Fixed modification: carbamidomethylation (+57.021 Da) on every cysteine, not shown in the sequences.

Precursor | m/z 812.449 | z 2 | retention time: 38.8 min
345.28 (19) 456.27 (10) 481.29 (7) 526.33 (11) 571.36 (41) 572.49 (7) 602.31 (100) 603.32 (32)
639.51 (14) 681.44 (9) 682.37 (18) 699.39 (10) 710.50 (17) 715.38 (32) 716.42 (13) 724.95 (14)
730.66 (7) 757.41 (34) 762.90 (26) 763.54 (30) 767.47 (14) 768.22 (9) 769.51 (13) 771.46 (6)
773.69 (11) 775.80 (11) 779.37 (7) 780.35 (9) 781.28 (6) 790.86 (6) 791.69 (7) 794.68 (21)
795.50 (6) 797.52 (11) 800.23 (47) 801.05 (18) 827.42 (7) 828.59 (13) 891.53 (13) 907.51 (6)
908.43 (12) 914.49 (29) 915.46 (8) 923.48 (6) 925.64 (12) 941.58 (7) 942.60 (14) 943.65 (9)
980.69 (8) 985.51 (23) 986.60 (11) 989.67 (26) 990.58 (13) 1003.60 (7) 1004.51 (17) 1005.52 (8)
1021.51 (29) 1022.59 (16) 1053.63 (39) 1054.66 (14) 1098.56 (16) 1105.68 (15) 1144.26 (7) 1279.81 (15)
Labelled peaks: y3 (345.28) | y4-H2O (456.27) | b5 (526.33) | y5 (571.36) | y5 M+1 (572.49) | b6 (639.51) | y6-H2O (681.44) | y6-NH3 (682.37) | y6 (699.39) | b7 (710.50) | a8 (769.51) | b8-H2O (779.37) | b8 (797.52) | y7 (827.42) | b9-H2O (907.51) | y8 (914.49) | y8 M+1 (915.46) | b9 (925.64) | y9 (985.51) | y9 M+1 (986.60) | b10 (1053.63) | b10 M+1 (1054.66) | y10 (1098.56) | b12 (1279.81)
Likeliest peptide: LADLLLASQQPEPTK, secure
PTMs: none; Elemental formula: C72H122N18O24; Calculated mass: 1622.8879 Da; Intensity explained: 35%; Bond coverage: 7 of 14; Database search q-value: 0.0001; Source protein: Uncharacterized protein (Tb08.28L1.320, Q57YY3); Protein positions: 540-554; Precursor neutral mass: 1622.883 Da; Order taken from the database: L1-L5, P11-E12, P13-K15

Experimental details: The origin of the sample is Trypanosoma brucei brucei TREU927. Sample conditions: strain: TREU927; material: affinity-purified mitoribosomal small subunit assembly intermediate. The protease here was trypsin. Data were collected on LTQ Orbitrap Elite. Fragments were measured at unit resolution, so match them within 0.5 m/z.